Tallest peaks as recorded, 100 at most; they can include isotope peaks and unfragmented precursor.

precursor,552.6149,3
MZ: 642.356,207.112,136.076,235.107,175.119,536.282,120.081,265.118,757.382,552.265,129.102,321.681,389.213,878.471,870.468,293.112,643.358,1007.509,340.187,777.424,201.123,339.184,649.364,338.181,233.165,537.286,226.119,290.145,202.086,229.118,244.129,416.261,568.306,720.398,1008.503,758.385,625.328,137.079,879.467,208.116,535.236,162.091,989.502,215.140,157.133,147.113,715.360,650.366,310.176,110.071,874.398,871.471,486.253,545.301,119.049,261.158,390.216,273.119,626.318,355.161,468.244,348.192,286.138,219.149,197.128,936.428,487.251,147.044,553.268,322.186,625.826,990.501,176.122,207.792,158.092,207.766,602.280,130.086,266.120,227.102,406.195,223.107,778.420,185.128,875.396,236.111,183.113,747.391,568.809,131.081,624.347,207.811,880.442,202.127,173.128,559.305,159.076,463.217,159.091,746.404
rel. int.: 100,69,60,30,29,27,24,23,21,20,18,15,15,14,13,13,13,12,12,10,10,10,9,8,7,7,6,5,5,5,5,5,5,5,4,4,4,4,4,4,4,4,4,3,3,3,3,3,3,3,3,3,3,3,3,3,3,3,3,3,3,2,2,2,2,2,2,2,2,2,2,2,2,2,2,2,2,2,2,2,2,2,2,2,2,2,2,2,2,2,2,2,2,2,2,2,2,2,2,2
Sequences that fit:
- YEIDKETGALFVDR | firm, 99%
Precursor error: +1.6 ppm
Share of listed intensity explained: 38%
Bonds covered: 12 of 13
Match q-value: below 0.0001
Measured neutral mass: 1654.823 Da
Annotated peaks:
120.081 → imm. F
136.076 → imm. Y
137.079 → imm. Y iso1
158.092 → y(1)-NH3
175.119 → y(1)
176.122 → y(1) iso1
265.118 → a(2)
266.120 → a(2) iso1
273.119 → y(2)-NH3
290.145 → y(2)
293.112 → b(2)
389.213 → y(3)
390.216 → y(3) iso1
406.195 → b(3)
486.253 → int EIDK
536.282 → y(4)
537.286 → y(4) iso1
559.305 → y(10)-H2O++
568.306 → y(10)++
568.809 → y(10)++ iso1
649.364 → y(5)
650.366 → y(5) iso1
720.398 → y(6)
777.424 → y(7)
878.471 → y(8)
879.467 → y(8) iso1
936.428 → b(8)
989.502 → y(9)-H2O
990.501 → y(9)-H2O iso1
1007.509 → y(9)
1008.503 → y(9) iso1

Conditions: The sample was digested using trypsin. Recorded with HCD fragmentation (instrument: Q Exactive).